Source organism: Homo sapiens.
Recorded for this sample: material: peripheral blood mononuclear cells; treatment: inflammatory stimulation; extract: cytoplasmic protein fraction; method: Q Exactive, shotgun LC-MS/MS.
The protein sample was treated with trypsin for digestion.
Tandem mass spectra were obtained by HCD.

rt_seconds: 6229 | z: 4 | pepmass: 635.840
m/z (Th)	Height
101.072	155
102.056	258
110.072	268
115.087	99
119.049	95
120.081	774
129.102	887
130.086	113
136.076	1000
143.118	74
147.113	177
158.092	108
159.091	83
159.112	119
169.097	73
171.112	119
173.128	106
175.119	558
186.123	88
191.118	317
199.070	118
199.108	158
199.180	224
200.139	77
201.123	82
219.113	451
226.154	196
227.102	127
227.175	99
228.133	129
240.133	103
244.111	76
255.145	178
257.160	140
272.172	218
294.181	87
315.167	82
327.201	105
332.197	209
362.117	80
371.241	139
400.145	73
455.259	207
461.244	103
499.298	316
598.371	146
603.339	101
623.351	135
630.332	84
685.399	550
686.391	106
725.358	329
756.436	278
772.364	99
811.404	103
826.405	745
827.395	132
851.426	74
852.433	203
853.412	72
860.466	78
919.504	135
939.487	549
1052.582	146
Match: TPKQPAPKPEPSFSEYASVQVPR 90%
Protein: Tyrosine-protein phosphatase non-receptor type substrate 1 (SIRPA, P78324); Location: 481-503; Taxon: Homo sapiens; Measured neutral mass: 2539.331 Da; Residues the ladder does not order: T1-P2, P5-A6, P7-E15
Explained peaks: 101.072 -> imm Q, 102.056 -> imm E, 120.081 -> imm F, 136.076 -> imm Y, 158.092 -> y1-NH3, 169.097 -> int(PA), 171.112 -> a2, 175.119 -> y1, 186.123 -> y3 2+, 199.108 -> b2, 226.154 -> int(PK), 227.102 -> int(PE), 228.133 -> b4 2+, 255.145 -> y2-NH3, 257.160 -> int(KQ), 272.172 -> y2, 315.167 -> int(SVQ), 327.201 -> b3, 371.241 -> y3, 455.259 -> b4, 499.298 -> y4, 598.371 -> y5, 623.351 -> b6, 685.399 -> y6, 725.358 -> y13-NH3 2+, 756.436 -> y7, 919.504 -> y8